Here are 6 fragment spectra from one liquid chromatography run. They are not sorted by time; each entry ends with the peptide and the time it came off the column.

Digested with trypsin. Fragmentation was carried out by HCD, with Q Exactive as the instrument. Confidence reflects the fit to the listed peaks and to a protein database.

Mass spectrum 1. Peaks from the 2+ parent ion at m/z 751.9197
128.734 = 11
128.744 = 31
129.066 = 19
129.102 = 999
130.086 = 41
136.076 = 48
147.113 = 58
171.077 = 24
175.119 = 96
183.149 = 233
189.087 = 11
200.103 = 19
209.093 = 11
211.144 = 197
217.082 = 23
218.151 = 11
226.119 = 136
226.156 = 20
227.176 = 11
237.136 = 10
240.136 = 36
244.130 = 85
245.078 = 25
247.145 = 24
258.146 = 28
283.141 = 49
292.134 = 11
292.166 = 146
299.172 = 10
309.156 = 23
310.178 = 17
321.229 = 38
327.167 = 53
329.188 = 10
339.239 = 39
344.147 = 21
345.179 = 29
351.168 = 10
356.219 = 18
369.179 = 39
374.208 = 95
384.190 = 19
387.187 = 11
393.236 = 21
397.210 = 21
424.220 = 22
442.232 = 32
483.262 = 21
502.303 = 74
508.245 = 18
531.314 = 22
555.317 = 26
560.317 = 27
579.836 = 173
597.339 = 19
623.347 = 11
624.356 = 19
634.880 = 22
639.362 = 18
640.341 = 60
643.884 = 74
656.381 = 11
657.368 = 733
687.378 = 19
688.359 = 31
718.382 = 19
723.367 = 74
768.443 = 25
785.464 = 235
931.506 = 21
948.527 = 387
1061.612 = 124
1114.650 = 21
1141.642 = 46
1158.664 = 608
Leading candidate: TDKPIYKPGQTVR
Confidence: confident
Matched peaks: [(136.076, "immonium Y"), (175.119, "y1"), (183.149, "int PI-CO"), (189.087, "a2"), (211.144, "int PI"), (217.082, "b2"), (226.156, "int KP"), (244.130, "int DK"), (283.141, "int PGQ"), (292.166, "int YK"), (327.167, "b3-H2O"), (329.188, "y6^2+"), (339.239, "int KPI"), (345.179, "b3"), (374.208, "int PIY"), (384.190, "int PGQT"), (393.236, "y7^2+"), (424.220, "b4-H2O"), (442.232, "b4"), (502.303, "int KPIY"), (531.314, "y9^2+"), (555.317, "b5"), (560.317, "y5"), (579.836, "y10^2+"), (634.880, "y11-H2O^2+"), (639.362, "y6-H2O"), (640.341, "y6-NH3"), (643.884, "y11^2+"), (656.381, "int PIYKPG"), (657.368, "y6"), (718.382, "b6"), (768.443, "y7-NH3"), (785.464, "y7"), (931.506, "y8-NH3"), (948.527, "y8"), (1061.612, "y9"), (1141.642, "y10-NH3"), (1158.664, "y10")]
Elution time: 27.5 minutes

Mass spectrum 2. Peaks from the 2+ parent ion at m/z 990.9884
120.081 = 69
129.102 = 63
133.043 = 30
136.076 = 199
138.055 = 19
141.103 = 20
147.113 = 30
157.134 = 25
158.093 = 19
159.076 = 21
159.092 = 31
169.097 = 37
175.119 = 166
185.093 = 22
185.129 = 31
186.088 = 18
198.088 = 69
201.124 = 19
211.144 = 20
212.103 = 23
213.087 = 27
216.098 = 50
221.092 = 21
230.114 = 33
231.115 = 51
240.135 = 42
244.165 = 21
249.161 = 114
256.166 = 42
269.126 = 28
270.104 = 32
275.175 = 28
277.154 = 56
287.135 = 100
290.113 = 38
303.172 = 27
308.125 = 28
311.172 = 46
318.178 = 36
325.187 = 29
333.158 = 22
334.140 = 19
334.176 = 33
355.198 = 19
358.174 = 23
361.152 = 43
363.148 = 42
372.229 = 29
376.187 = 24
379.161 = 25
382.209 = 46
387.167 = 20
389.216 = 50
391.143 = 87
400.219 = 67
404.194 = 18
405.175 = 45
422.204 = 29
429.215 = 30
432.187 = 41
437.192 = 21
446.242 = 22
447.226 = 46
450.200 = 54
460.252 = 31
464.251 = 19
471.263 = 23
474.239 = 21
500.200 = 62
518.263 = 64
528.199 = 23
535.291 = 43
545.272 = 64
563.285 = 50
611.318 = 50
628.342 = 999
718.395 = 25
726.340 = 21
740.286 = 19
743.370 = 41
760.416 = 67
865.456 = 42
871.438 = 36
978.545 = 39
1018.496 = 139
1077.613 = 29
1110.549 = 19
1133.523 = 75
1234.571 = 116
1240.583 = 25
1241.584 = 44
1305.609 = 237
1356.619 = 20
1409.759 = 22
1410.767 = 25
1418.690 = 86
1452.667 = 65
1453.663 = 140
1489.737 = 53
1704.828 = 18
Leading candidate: LYGSAAIATDFQDPAAAE(+14.02)R
Confidence: probable
Matched peaks: [(120.081, "immonium F"), (136.076, "immonium Y"), (141.103, "int PA-CO"), (157.134, "int AI-CO"), (158.093, "y1-NH3"), (159.076, "int SA"), (169.097, "int PA"), (175.119, "y1"), (185.093, "int DP-CO"), (185.129, "int AI"), (198.088, "int GSA-H2O"), (212.103, "int SAA-H2O"), (213.087, "int DP"), (216.098, "int GSA"), (221.092, "int YG"), (230.114, "int SAA"), (240.135, "int PAA"), (249.161, "a2"), (256.166, "int AAI"), (277.154, "b2"), (287.135, "int GSAA"), (290.113, "int YGS-H2O"), (308.125, "int YGS"), (311.172, "int PAAA"), (318.178, "y2"), (334.176, "b3"), (379.161, "int YGSA"), (389.216, "y3"), (460.252, "y4"), (474.239, "b5-H2O"), (535.291, "a6"), (545.272, "b6-H2O"), (563.285, "b6"), (611.318, "y6-NH3"), (628.342, "y6"), (726.340, "y7-NH3"), (743.370, "y7"), (1018.496, "y9"), (1110.549, "b11"), (1133.523, "y10"), (1234.571, "y11"), (1305.609, "y12"), (1418.690, "y13"), (1489.737, "y14"), (1704.828, "y17")]
Elution time: 73.9 minutes

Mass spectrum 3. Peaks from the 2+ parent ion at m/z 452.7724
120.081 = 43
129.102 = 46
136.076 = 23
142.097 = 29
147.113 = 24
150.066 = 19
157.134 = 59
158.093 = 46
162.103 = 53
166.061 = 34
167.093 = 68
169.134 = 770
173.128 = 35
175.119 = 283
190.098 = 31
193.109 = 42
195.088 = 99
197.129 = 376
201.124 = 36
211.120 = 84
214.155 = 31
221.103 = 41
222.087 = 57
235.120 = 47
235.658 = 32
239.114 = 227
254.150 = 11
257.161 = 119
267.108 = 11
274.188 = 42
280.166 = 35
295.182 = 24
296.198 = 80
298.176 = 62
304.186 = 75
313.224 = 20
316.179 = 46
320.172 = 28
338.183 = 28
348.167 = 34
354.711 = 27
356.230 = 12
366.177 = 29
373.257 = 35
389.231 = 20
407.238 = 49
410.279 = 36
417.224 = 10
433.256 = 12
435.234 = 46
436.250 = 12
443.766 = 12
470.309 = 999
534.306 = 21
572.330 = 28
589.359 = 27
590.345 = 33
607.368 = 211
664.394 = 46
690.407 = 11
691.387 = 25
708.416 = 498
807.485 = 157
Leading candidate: PVTHPVVR
Confidence: confident
Matched peaks: [(158.093, "y1-NH3"), (169.134, "a2"), (173.128, "int VT-CO"), (175.119, "y1"), (197.129, "b2"), (201.124, "int VT"), (211.120, "int TH-CO"), (221.103, "int TH-H2O"), (235.120, "int HP"), (235.658, "y4^2+"), (239.114, "int TH"), (257.161, "y2-NH3"), (274.188, "y2"), (280.166, "b3-H2O"), (296.198, "int PVV"), (298.176, "b3"), (304.186, "y5^2+"), (316.179, "b6^2+"), (320.172, "int VTH-H2O"), (338.183, "int VTH"), (354.711, "y6^2+"), (356.230, "y3-NH3"), (373.257, "y3"), (407.238, "a4"), (417.224, "b4-H2O"), (433.256, "int HPVV"), (435.234, "b4"), (443.766, "prec-H2O^2+"), (470.309, "y4"), (590.345, "y5-NH3"), (607.368, "y5"), (690.407, "y6-H2O"), (691.387, "y6-NH3"), (708.416, "y6"), (807.485, "y7")]
Elution time: 33.8 minutes

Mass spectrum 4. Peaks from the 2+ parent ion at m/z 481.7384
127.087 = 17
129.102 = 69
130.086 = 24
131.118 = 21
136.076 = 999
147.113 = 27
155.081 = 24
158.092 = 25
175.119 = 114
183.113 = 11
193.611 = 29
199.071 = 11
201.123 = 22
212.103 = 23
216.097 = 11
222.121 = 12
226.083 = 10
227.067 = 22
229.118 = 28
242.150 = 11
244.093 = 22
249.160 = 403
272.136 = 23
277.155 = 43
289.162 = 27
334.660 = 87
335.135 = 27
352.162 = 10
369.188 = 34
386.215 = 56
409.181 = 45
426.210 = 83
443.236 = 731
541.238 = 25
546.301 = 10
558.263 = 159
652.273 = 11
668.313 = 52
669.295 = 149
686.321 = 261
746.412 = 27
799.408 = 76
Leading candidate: YLQN(+0.98)GPNR
Confidence: confident
Matched peaks: [(127.087, "int GP-CO"), (136.076, "immonium Y"), (155.081, "int GP"), (158.092, "y1-NH3"), (175.119, "y1"), (212.103, "int PN"), (216.097, "int QN(+0.98)-CO"), (222.121, "y4^2+"), (242.150, "int LQ"), (244.093, "int QN(+0.98)"), (249.160, "a2"), (272.136, "y2-NH3"), (277.155, "b2"), (289.162, "y2"), (369.188, "y3-NH3"), (386.215, "y3"), (426.210, "y4-NH3"), (443.236, "y4"), (541.238, "y5-NH3"), (558.263, "y5"), (669.295, "y6-NH3"), (686.321, "y6"), (799.408, "y7")]
Elution time: 24.6 minutes

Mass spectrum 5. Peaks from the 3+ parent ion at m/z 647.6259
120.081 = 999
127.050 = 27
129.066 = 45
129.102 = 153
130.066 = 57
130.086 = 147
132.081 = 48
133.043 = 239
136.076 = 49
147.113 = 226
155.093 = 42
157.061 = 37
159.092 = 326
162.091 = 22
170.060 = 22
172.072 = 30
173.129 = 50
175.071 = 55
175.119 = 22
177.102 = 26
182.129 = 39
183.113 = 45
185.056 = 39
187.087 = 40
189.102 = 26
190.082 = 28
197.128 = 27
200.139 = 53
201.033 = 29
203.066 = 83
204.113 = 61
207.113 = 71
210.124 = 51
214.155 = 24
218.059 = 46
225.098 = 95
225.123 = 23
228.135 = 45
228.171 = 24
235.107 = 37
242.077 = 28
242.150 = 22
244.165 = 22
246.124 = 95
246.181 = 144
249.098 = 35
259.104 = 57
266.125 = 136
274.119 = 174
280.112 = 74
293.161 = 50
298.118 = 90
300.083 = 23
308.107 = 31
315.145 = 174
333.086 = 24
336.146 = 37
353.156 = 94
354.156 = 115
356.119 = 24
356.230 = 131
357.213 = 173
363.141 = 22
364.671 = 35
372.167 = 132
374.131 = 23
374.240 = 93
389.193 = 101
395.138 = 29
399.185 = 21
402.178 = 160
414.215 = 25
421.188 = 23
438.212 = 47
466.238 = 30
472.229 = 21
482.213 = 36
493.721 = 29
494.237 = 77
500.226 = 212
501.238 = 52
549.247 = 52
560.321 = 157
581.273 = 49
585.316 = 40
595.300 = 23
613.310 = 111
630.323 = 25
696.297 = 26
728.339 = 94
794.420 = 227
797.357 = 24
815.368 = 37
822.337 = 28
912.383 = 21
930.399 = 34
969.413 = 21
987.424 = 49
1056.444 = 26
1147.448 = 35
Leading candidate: FSHQLN(+0.98)SDGC(+57.02)FSWQVK
Confidence: confident
Matched peaks: [(120.081, "immonium F"), (129.102, "y1-H2O"), (130.086, "y1-NH3"), (133.043, "immonium C(cam)"), (147.113, "y1"), (159.092, "immonium W"), (175.071, "int N(+0.98)S-CO"), (185.056, "int N(+0.98)S-H2O"), (200.139, "int QV-CO"), (203.066, "int N(+0.98)S"), (207.113, "a2"), (214.155, "int QL-CO"), (218.059, "int GC(+57.02)"), (225.098, "int SH"), (228.135, "int QV"), (228.171, "y2-H2O"), (235.107, "b2"), (242.150, "int QL"), (246.124, "int SW-CO"), (246.181, "y2"), (266.125, "int HQ"), (274.119, "int SW"), (280.112, "int C(+57.02)F-CO"), (308.107, "int C(+57.02)F"), (315.145, "int WQ"), (333.086, "int DGC(+57.02)"), (353.156, "int SHQ"), (354.156, "b3-H2O"), (356.230, "y3-H2O"), (357.213, "y3-NH3"), (364.671, "b6^2+"), (372.167, "b3"), (374.240, "y3"), (395.138, "int C(+57.02)FS"), (399.185, "b7-H2O^2+"), (402.178, "int SWQ"), (414.215, "int WQV"), (421.188, "int FSW"), (466.238, "int SHQL"), (472.229, "a4"), (482.213, "b4-H2O"), (494.237, "int HQLN(+0.98)"), (500.226, "b4"), (549.247, "int FSWQ"), (560.321, "y4"), (585.316, "a5"), (595.300, "b5-H2O"), (613.310, "b5"), (630.323, "y5-NH3"), (728.339, "b6"), (794.420, "y6"), (797.357, "b7-H2O"), (815.368, "b7"), (912.383, "b8-H2O"), (930.399, "b8"), (969.413, "b9-H2O"), (987.424, "b9"), (1147.448, "b10")]
Elution time: 60.1 minutes

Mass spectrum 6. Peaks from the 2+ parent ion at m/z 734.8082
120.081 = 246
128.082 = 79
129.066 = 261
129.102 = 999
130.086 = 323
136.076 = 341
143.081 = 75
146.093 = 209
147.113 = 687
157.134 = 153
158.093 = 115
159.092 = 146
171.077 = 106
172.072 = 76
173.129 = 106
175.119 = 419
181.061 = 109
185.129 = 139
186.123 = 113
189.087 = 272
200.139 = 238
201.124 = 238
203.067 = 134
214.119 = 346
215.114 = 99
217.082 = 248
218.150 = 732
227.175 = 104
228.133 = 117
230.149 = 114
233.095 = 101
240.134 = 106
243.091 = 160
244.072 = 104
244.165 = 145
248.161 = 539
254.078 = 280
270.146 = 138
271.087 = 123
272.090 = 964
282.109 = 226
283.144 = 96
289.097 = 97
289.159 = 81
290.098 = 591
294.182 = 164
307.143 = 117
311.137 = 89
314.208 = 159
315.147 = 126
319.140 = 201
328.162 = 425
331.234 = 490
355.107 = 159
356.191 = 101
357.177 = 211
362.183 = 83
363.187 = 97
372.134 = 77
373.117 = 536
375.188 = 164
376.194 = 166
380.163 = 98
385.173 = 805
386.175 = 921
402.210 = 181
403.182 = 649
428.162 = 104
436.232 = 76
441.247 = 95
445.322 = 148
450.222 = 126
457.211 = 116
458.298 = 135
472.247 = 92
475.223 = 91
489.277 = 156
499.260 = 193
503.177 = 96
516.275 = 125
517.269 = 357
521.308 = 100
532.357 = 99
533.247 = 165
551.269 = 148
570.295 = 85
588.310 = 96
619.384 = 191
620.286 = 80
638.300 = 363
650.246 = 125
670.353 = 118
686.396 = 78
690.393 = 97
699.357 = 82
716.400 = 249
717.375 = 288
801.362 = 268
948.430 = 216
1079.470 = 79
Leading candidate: QC(+57.02)TMFYSTSN(+0.98)TK
Confidence: confident
Matched peaks: [(120.081, "immonium F"), (129.102, "y1-H2O"), (130.086, "y1-NH3"), (136.076, "immonium Y"), (147.113, "y1"), (230.149, "y2-H2O"), (248.161, "y2"), (271.087, "b2-H2O"), (289.097, "b2"), (311.137, "y6-NH3^2+"), (363.187, "y3"), (372.134, "b3-H2O"), (373.117, "b3-NH3"), (380.163, "int TMF"), (450.222, "y4"), (503.177, "b4-H2O"), (551.269, "y5"), (620.286, "y6-H2O"), (638.300, "y6"), (650.246, "b5-H2O"), (801.362, "y7"), (948.430, "y8"), (1079.470, "y9")]
Elution time: 43.5 minutes